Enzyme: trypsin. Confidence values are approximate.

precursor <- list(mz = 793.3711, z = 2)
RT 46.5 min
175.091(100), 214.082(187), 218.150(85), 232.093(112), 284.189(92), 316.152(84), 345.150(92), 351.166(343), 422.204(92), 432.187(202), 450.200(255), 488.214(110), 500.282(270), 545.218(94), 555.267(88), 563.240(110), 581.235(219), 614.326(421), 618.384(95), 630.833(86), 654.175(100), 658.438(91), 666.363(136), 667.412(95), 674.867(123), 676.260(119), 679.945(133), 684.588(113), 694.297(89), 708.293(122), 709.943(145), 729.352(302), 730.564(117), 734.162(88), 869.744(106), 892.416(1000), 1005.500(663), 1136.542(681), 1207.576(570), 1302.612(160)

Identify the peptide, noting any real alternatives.
SSGFAMIYDNPNAAK
Confidence in the match: very strong, 99%
Lower-ranked matches: none

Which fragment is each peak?
214.082 is b3-H2O, 218.150 is y2, 232.093 is b3, 422.204 is a5, 432.187 is b5-H2O, 450.200 is b5, 500.282 is y5, 581.235 is b6, 614.326 is y6, 729.352 is y7, 892.416 is y8, 1005.500 is y9, 1136.542 is y10, 1207.576 is y11

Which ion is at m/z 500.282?
m/z 500.282, ion y5, the last 5 residues (PNAAK), charge 1+.

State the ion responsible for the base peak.
The ion at m/z 892.416 is y8, corresponding to the last 8 residues (YDNPNAAK), charge 1+.

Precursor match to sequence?
Taking 793.3694 as the calculated m/z, the error equals +2.1 ppm.